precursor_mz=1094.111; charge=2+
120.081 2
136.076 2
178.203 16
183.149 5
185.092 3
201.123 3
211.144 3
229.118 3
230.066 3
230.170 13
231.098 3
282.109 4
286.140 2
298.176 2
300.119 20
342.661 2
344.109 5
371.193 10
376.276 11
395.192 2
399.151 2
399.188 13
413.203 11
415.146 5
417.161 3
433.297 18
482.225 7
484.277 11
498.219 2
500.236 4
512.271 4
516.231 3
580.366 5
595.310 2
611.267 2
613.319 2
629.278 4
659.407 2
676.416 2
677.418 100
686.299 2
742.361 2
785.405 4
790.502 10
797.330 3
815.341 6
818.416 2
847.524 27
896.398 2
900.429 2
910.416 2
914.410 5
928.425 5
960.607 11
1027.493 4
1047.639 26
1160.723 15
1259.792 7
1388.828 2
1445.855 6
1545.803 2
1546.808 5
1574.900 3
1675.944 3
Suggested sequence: LPSDVTEGEVISLGLPFGK(tmt)
P(correct): 99%
Formula: C97[13C]4H164N21[15N]O31
Theoretical neutral mass: 2186.2037 Da
Matched intensity: 81%
Precursor neutral mass: 2186.207 Da
Fragment ions: 120.081 -> immonium F, 183.149 -> a2+, 185.092 -> internal-PS, 201.123 -> internal-VT, 211.144 -> b2+, 229.118 -> internal-EV, 230.170 -> intact tag, 231.098 -> internal-TE, 282.109 -> internal-PSD-H2O, 286.140 -> internal-GEV, 298.176 -> b3+, 300.119 -> internal-PSD, 376.276 -> y1+, 395.192 -> b4-H2O+, 399.188 -> internal-PSDV, 413.203 -> b4+, 417.161 -> internal-TEGE, 433.297 -> y2+, 484.277 -> a5+, 500.236 -> internal-PSDVT, 512.271 -> b5+, 580.366 -> y3+, 595.310 -> b6-H2O+, 613.319 -> b6+, 629.278 -> internal-PSDVTE, 659.407 -> y4-H2O+, 677.418 -> y4+, 742.361 -> b7+, 790.502 -> y5+, 847.524 -> y6+, 900.429 -> a9+, 910.416 -> b9-H2O+, 928.425 -> b9+, 960.607 -> y7+, 1027.493 -> b10+, 1047.639 -> y8+, 1160.723 -> y9+, 1259.792 -> y10+, 1388.828 -> y11+, 1445.855 -> y12+, 1574.900 -> y13+, 1675.944 -> y14+

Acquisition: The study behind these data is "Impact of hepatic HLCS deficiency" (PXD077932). The biological material was derived from Mus musculus. The peptides come from proteins digested with trypsin. Spectra were acquired by HCD fragmentation; the instrument was Orbitrap Fusion Lumos.